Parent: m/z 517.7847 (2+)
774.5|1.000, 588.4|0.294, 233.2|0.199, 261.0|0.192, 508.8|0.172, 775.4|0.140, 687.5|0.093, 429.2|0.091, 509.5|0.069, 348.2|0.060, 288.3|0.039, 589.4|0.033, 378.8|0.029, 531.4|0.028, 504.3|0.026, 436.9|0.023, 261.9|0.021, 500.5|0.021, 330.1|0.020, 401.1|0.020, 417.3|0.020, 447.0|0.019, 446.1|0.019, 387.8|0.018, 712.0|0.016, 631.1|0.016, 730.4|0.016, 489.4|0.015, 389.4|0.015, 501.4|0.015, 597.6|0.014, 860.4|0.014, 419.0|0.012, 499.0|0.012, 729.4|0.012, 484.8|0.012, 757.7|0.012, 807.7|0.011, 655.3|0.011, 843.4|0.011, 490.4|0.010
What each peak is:
- y_2, 288.3
- y_4, 531.4
- y_5, 588.4
- y_6, 687.5
- y_7, 774.5
- b_2, 261.0
- b_3, 348.2
- b_5, 504.3
- y_7-H2O^2, 378.8
- b_3-H2O, 330.1
- b_4-H2O, 429.2
- a_2, 233.2
- prec-H2O^2, 508.8
- y_5 isotope, 589.4
- y_7 isotope, 775.4
Proposed sequence: FISVGNELR
Chance of being right: 0.99
PTMs: none; Theoretical neutral mass: 1033.5556 Da; Explained intensity: 84%; Cleavages seen: 5 of 8; Precursor neutral mass: 1033.555 Da

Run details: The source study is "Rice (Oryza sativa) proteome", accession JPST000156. Organism: Oryza sativa. Proteolysis: trypsin. Instrument | LTQ Orbitrap. Fragment tolerance: 0.5 m/z.